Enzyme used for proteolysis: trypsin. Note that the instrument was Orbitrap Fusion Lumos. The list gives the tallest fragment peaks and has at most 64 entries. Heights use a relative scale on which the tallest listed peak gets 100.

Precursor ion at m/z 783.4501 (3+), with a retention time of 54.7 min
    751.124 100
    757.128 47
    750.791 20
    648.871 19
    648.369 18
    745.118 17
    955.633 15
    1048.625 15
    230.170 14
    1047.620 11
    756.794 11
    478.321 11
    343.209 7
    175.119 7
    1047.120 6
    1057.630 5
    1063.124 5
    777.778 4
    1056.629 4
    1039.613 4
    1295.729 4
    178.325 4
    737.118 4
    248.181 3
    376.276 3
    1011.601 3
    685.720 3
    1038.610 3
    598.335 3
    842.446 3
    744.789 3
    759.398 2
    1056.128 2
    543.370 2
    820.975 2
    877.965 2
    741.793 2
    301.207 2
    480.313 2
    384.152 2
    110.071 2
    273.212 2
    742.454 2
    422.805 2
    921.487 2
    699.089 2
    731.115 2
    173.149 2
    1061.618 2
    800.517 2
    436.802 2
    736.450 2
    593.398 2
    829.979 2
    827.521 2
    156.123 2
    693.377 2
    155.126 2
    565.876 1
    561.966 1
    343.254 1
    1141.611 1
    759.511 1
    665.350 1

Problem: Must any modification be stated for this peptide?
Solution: Yes. Reportable: a TMT 6/10/11-plex tag on the N-terminus, a TMT 6/10/11-plex tag on K3, phosphorylation on T5 and a TMT 6/10/11-plex tag on K8.

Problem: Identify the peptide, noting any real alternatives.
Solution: [TMT6plex]-ATK[TMT6plex]LT[Phospho]PNK[TMT6plex]EYIFR
P(correct): 99%

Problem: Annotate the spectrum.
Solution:
  175.119 y1
  230.170 whole tag
  273.212 a1
  301.207 b1
  436.802 b4(2+)
  478.321 b5-H3PO4(2+)
  598.335 y4
  648.369 y8(2+)
  648.871 y8(2+) isotope
  750.791 precursor-H3PO4(3+)
  759.511 b3
  777.778 precursor-NH3(3+)
  955.633 b5-H3PO4
  1295.729 y8

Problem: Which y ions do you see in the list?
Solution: y1, y4 and y8.